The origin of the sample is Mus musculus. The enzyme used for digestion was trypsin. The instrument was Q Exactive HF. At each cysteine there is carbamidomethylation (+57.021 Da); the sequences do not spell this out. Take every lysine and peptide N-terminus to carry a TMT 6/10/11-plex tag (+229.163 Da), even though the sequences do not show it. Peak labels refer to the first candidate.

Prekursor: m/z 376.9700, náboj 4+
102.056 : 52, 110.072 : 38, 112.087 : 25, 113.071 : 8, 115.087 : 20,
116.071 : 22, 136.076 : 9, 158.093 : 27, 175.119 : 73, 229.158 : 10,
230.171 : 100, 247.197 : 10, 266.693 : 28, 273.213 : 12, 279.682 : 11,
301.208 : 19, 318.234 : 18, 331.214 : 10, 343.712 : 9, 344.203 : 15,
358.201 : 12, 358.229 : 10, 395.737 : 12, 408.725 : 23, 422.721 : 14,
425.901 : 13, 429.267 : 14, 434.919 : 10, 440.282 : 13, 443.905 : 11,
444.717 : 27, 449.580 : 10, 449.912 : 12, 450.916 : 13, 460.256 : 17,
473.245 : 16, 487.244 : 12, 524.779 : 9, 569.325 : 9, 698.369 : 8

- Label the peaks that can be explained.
  175.119 y1, 266.693 y2^2, 331.214 y3^2, 395.737 y4^2, 460.256 y5^2, 524.779 y6^2, 301.208 b1, 229.158 b2^2, 358.201 b4^2, 422.721 b5^2, 487.244 b6^2, 158.093 y1-17, 440.282 b2-17, 569.325 b3-17, 698.369 b4-17, 273.213 a1, 102.056 imm. E, 112.087 imm. R-17, 230.171 intact tag

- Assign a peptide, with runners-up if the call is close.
  AREEEEKR - 99%